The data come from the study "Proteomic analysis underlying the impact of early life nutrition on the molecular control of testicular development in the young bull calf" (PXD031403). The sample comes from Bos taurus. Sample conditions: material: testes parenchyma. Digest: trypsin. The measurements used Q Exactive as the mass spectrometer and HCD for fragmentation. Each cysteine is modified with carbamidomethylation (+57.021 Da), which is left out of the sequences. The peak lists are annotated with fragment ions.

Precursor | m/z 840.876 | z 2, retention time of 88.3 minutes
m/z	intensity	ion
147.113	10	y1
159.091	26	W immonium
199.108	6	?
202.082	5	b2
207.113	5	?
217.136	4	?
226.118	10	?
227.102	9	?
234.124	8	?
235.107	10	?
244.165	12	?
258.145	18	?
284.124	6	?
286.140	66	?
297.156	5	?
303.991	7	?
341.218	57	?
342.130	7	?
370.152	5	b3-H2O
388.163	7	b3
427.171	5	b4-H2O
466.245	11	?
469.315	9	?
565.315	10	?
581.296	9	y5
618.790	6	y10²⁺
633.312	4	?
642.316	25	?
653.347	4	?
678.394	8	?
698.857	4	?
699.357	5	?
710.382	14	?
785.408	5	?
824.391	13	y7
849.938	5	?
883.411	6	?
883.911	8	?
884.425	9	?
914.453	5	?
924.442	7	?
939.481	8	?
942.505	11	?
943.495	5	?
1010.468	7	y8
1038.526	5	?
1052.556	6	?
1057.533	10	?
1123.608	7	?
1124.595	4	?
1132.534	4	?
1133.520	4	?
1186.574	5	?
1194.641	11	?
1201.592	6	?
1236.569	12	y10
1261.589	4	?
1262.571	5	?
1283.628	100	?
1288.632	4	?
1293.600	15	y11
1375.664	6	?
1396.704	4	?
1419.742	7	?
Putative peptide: NSWGPEWGWN[+0.9840]GYVK (confidence 90%)
Formula: C80H101N19O22
Intensity explained: 17%
Bonds covered: 7 of 13
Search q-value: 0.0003
Order not fixed by the main ion series: N1-S2, P5-E6, G8-W9, N10-V13